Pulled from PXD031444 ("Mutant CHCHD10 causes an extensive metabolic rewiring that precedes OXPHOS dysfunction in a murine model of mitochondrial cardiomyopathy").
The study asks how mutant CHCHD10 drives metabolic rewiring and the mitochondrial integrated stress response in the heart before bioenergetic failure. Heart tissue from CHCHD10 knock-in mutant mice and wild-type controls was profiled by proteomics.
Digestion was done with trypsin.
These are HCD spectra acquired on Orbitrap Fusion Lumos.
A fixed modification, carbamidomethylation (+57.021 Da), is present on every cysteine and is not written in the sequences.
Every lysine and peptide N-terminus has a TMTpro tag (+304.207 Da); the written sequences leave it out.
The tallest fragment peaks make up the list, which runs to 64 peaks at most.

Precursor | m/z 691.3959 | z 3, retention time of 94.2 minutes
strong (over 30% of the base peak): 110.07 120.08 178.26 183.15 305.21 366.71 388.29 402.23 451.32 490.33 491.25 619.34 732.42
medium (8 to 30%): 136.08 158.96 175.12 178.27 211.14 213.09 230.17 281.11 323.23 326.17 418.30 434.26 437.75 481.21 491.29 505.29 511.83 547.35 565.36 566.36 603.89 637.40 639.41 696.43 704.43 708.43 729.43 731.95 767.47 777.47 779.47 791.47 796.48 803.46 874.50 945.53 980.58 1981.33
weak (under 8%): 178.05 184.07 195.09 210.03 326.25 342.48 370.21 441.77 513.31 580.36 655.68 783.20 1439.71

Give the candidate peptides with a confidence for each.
{"EANLAAAFGKPIN[Deamidated]F": "very high"}

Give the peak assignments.
281.11 = y2 | 491.25 = y4 | 980.58 = y6 | 434.26 = b1 | 505.29 = b2 | 619.34 = b3 | 732.42 = b4 | 803.46 = b5 | 874.50 = b6 | 945.53 = b7 | 791.47 = b10++ | 704.43 = a4 | 326.17 = internal PIN[Deamidated] | 370.21 = internal ANLA | 637.40 = internal FGK | 708.43 = internal AFGK | 120.08 = Imm-F | 305.21 = cleaved tag

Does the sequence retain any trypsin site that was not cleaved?
Count: 0.